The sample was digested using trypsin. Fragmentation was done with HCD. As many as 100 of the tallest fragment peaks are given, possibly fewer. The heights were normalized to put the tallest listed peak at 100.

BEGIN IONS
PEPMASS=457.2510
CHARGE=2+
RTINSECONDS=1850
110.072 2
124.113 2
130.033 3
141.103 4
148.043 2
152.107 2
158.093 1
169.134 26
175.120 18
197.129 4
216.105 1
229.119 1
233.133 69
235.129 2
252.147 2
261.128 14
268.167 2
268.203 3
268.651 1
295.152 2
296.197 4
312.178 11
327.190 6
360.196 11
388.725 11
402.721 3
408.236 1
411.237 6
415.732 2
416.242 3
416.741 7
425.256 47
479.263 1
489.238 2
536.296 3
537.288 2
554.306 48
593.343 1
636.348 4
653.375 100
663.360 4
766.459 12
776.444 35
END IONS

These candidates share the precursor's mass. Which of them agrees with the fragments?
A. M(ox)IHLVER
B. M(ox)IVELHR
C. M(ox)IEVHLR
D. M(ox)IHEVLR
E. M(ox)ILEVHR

The answer is M(ox)IVELHR, option B. Matched b and y ion counts: 5 for A, 9 for B, 7 for C, 5 for D and 6 for E.

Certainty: 0.99
Explained peaks: y1 = 175.120, y2 = 312.178, y4 = 554.306, y5 = 653.375, y5 2+ = 327.190, y6 = 766.459, b2 = 261.128, b3 = 360.196, b4 = 489.238, y1-NH3 = 158.093, y2-NH3 = 295.152, y3-NH3 = 408.236, y4-H2O = 536.296, y4-H2O 2+ = 268.651, y5-NH3 = 636.348, b2-CH4SO = 197.129, b3-CH4SO = 296.197, a2 = 233.133, VE internal = 229.119, VELH internal = 479.263, immonium H = 110.072